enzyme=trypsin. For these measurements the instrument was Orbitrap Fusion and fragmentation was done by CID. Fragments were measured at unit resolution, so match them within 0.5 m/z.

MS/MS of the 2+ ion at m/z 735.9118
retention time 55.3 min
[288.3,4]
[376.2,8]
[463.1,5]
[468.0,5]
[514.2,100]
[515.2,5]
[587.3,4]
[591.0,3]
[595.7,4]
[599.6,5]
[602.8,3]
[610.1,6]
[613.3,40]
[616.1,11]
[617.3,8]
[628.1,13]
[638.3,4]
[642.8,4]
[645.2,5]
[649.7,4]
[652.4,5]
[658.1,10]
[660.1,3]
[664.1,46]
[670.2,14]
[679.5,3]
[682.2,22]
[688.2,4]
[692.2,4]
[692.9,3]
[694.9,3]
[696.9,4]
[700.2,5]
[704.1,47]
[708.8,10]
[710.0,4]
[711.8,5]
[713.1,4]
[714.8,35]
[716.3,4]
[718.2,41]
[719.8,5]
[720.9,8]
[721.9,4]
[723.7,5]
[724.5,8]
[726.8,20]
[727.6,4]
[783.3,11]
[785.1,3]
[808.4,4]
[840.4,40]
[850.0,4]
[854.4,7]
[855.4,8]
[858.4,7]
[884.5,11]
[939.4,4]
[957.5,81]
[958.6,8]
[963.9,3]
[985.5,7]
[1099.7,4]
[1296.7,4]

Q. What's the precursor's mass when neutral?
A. Result 1469.809 Da; calc: (m/z − 1.00728) × 2.

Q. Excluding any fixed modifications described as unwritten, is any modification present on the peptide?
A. Yes, it is modified: acetylation on the N-terminus and acetylation on K8.

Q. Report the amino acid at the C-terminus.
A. Arginine, i.e. R.

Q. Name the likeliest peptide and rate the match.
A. {"[Acetyl]-ATVTATTK[Acetyl]VPEIR": "99%"}

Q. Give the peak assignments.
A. 514.2 = y4; 515.2 = y4 isotope; 587.3 = b6; 613.3 = y5; 670.2 = b7-18; 688.2 = b7; 726.8 = precursor-18(2+); 783.3 = y6; 840.4 = b8-18; 858.4 = b8; 884.5 = y7; 939.4 = b9-18; 957.5 = b9; 958.6 = b9 isotope; 985.5 = y8; 1296.7 = b12

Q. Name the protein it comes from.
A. RuvB-like 2 (RUVBL2, Q9Y230), residues 2 to 14.

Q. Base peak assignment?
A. m/z 514.2 is labelled y4, which refers to the last 4 residues (PEIR), charge 1+.